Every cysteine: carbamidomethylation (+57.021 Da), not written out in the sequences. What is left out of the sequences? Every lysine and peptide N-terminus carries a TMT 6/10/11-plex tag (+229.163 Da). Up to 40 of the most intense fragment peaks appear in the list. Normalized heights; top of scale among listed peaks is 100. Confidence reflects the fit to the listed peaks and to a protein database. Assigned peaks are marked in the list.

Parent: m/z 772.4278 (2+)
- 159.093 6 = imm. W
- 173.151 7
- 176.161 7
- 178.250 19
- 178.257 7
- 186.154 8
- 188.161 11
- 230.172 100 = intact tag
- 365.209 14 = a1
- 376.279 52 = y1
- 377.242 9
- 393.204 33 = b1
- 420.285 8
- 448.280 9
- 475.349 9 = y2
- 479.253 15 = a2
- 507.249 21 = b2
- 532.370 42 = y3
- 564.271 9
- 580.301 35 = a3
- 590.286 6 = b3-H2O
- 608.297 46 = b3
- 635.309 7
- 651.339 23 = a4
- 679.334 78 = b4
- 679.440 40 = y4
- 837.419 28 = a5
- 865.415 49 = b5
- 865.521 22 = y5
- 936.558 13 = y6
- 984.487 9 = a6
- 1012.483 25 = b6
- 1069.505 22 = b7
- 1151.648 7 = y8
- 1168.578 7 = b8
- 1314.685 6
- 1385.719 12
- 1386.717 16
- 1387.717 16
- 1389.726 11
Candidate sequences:
#1 M(diox)NTAWFGVK (0.90)
Modifications: dioxidation on M1
Formula: C65[13C]8H112N14[15N]2O18S
Precursor error: +9.1 ppm
Bonds covered: 8 of 8
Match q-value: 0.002
Source protein: Multifunctional fusion protein (secD, B8FQU8)
Position in protein: 398-406
Observed mass: 1542.841 Da

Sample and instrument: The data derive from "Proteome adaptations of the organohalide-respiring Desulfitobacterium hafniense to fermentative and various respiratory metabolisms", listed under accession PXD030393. This one is from Desulfitobacterium hafniense DCB-2. Cell pellets sonicated, SDS-solubilised, FASP digestion with Lys-C/trypsin, TMT10plex labelling, pooled, OFF-Gel fractionation into 12 fractions; nano RP C18 LC on Orbitrap Fusion Lumos, top-speed DDA with HCD. The sample: strain: DCB-2; material: cells; extract: OFF-Gel peptide fraction; fraction: 12. Cleaved with trypsin. Fragmentation was carried out by HCD, with Orbitrap Fusion Lumos as the instrument.